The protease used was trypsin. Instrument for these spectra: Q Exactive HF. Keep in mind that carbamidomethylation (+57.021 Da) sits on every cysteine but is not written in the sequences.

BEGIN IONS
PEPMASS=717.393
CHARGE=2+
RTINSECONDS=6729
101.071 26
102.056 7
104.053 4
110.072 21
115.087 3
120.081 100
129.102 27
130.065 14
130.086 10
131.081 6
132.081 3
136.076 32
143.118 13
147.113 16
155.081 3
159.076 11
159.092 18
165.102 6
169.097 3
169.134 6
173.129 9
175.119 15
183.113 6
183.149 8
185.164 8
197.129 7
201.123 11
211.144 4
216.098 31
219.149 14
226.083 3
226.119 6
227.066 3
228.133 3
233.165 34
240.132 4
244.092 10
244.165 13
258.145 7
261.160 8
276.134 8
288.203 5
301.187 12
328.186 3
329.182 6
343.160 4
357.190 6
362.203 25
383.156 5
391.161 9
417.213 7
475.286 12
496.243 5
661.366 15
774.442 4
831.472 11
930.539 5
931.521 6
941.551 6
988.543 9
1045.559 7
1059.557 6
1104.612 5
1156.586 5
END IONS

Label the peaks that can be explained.
mz,ion
147.113,y1 +K
362.203,y3 +SQ
475.286,y4 +I
661.366,y5 +W
774.442,y6 +L
831.472,y7 +G
930.539,y8 +V
1045.559,y9 +D
261.160,b2 +LF
129.102,y1-H2O
130.086,y1-NH3
258.145,y2-NH3
233.165,a2
329.182,int(ISQ)
343.160,int(QDV)
357.190,int(GLW)
391.161,int(FQD)
101.071,imm Q
120.081,imm F
159.092,imm W

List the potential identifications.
{"LFQDVGLWISQK": "confident"}

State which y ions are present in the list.
y1, y3, y4, y5, y6, y7, y8 and y9.